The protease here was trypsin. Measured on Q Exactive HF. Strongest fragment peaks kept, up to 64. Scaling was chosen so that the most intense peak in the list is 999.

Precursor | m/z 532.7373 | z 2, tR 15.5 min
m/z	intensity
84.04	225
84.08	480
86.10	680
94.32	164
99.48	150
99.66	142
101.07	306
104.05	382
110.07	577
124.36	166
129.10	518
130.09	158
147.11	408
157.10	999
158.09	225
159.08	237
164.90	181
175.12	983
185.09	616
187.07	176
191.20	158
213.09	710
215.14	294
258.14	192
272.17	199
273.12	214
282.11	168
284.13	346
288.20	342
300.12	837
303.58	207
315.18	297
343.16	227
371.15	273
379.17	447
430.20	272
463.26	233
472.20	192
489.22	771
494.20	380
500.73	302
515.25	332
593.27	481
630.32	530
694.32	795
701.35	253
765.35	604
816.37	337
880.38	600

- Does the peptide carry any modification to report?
  Yes. Modification entry: oxidation on M8.

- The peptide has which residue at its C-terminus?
  Arginine, R.

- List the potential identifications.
    SPDATVDM(ox)GR - 0.99

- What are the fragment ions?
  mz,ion
104.05,immonium M
157.10,a2
158.09,y1-NH3
159.08,int(DA-CO)
175.12,y1
185.09,b2
187.07,int(DA)
213.09,int(PD)
282.11,b3-H2O
284.13,int(PDA)
300.12,b3
315.18,y3-CH4SO
343.16,a4
371.15,b4
379.17,y3
430.20,y4-CH4SO
472.20,b5
489.22,y9 2+
494.20,y4
593.27,y5
630.32,y6-CH4SO
694.32,y6
701.35,y7-CH4SO
765.35,y7
880.38,y8

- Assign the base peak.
  mz=157.10; ion=a2; description=the first 2 residues (SP), charge 1+, minus CO

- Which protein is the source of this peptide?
  alpha-mannosidase (MAN2C1, F1MWT0), residues 860 to 869.

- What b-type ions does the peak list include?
  b2, b3, b4 and b5.